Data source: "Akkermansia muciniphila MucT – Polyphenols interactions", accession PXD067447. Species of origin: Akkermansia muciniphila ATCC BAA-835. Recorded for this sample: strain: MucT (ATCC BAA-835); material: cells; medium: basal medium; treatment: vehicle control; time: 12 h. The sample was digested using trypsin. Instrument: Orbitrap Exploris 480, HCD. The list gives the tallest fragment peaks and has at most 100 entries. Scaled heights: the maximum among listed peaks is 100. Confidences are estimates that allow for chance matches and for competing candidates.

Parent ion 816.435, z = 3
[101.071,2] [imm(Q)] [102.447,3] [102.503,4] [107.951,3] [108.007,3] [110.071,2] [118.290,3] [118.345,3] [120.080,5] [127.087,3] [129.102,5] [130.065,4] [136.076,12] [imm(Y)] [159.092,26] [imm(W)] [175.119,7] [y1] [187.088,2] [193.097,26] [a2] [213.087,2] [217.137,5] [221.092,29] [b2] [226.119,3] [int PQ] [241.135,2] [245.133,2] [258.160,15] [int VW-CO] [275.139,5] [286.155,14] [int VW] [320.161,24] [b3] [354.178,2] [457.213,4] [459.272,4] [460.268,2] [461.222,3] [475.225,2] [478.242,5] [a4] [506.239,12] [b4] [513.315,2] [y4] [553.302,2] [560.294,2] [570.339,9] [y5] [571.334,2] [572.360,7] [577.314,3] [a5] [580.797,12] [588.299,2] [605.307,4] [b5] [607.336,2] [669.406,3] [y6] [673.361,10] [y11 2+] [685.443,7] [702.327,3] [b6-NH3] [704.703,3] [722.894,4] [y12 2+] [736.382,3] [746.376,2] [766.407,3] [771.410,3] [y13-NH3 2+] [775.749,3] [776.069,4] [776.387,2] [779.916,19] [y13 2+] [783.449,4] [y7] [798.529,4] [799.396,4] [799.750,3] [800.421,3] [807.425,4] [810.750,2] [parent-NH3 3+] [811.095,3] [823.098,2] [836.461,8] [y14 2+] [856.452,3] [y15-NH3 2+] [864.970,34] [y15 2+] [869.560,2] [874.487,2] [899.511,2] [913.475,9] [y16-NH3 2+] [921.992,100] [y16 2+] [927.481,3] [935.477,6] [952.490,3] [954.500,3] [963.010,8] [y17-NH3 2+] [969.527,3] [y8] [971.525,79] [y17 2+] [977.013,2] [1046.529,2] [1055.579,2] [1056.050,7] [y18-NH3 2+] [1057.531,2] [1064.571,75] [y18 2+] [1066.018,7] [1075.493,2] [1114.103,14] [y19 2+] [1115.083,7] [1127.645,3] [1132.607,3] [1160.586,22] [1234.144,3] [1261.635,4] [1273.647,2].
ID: GYVWVNGINVGRYWNVGPQLR
Posterior probability: 99%
Calculated mass: 2446.2658 Da
Matched intensity: 71%
Bonds covered: 15 of 20
Protein match: Beta-galactosidase (Amuc_0771, B2UQ71)
Protein positions: 573-593
Protein's organism: Akkermansia muciniphila
Probable second peptide in the scan: MIETITEEQLTPQQAEFWVR [z=3] - b2 245.133, y3 460.268, b4 475.225, y4 607.336, y5 736.382, y7 935.477, b9 1075.493, y9 1160.586, y10 1261.635